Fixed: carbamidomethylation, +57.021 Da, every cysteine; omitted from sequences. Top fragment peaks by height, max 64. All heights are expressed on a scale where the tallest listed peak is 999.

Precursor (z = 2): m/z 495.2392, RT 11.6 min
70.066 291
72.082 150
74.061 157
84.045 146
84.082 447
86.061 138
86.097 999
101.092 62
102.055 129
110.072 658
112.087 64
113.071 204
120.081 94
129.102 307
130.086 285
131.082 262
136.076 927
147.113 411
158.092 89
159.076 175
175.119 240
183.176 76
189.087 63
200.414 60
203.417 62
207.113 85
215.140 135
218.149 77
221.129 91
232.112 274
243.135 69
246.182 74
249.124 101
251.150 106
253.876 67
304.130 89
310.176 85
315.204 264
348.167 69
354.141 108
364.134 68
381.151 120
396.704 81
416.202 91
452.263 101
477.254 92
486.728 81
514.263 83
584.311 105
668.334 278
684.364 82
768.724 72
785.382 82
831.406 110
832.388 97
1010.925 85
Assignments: 147.113 [y1 +K] | 218.149 [y2 +A] | 315.204 [y3 +P] | 452.263 [y4 +H] | 668.334 [y6 +SE] | 831.406 [y7 +Y] | 416.202 [y7^2] | 159.076 [b2 +GT] | 129.102 [y1-18] | 130.086 [y1-17] | 304.130 [b3-18] | 131.082 [a2] | 486.728 [precursor-17^2] | 354.141 [SEH internal] | 70.066 [immonium P] | 74.061 [immonium T] | 84.045 [immonium E-18] | 84.082 [immonium K-17] | 102.055 [immonium E] | 110.072 [immonium H] | 136.076 [immonium Y]
Possible sequences:
1. GTYSEHPAK [almost certain]
Mods: none
Monoisotopic mass: 988.4614 Da
Mass error: +2.5 ppm
Backbone bonds with an ion: 6 of 8
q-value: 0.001
Peptide ends: one end was not made by the enzyme
Order taken from the database: G1-T2, S4-E5

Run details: For digestion, trypsin was used. For these spectra the fragmentation method was HCD.